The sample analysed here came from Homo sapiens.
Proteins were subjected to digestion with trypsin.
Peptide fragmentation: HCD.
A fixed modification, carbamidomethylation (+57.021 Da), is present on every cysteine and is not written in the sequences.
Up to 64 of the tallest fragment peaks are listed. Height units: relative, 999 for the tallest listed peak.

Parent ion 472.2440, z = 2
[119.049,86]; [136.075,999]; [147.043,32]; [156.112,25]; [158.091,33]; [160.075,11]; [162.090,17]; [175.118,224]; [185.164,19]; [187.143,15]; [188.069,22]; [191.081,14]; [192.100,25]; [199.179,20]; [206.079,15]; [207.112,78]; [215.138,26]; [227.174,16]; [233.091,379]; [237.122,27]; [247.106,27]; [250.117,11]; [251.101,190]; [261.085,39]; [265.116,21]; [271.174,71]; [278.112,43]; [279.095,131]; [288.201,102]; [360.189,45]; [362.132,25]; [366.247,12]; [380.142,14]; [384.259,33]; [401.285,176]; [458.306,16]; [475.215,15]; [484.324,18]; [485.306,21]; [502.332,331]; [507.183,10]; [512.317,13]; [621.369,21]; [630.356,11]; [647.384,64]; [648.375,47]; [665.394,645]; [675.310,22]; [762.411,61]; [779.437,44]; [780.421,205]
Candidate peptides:
1. YN(+0.98)YTLLR | 99%
Formula: C44H66N10O13
Precursor error: -8.1 ppm
Bonds covered: 6 of 6
Taxon: Homo sapiens
Residues the ladder does not order: none
Interpreted peaks: imm(Y) = 136.075; y5 = 665.394; y4 = 502.332; y1 = 175.118; y6 = 780.421; a2 = 251.101; y3 = 401.285; b2 = 279.095; y2 = 288.201; y2-NH3 = 271.174; y5-H2O = 647.384; y6-H2O = 762.411; b2-H2O = 261.085; y1-NH3 = 158.091; y3-NH3 = 384.259; int. YT-CO = 237.122; int. YT-H2O = 247.106; int. TL = 215.138; int. N(+0.98)YT-H2O = 362.132; int. YT = 265.116; y4-NH3 = 485.306; int. LL-CO = 199.179; y4-H2O = 484.324; int. LL = 227.174; int. TL-CO = 187.143; int. N(+0.98)YT = 380.142